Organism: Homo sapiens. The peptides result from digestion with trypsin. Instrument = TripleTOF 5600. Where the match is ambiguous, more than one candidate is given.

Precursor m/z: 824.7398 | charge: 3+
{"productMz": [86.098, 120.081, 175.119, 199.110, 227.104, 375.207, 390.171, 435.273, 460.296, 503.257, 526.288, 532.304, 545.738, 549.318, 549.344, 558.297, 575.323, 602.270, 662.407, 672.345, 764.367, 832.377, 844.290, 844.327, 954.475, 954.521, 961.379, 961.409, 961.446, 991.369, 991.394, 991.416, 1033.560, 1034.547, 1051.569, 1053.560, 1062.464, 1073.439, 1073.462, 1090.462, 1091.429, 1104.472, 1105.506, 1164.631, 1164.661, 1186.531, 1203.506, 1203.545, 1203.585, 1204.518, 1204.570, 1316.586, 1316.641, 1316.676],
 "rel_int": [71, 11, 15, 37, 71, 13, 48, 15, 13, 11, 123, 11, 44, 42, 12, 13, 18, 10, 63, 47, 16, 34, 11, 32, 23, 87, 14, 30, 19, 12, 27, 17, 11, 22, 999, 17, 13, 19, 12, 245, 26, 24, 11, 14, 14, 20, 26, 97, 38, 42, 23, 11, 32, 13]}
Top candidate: C(+57.02)SHLTDAGFTLLARNC(+57.02)HELEK - 60%
Observed mass: 2471.198 Da
Interpreted peaks: 86.098 -> imm. L/I, 120.081 -> imm. F, 545.738 -> b10++, 602.270 -> b11++, 1062.464 -> a10, 1090.462 -> b10, 1203.545 -> b11, 1316.641 -> b12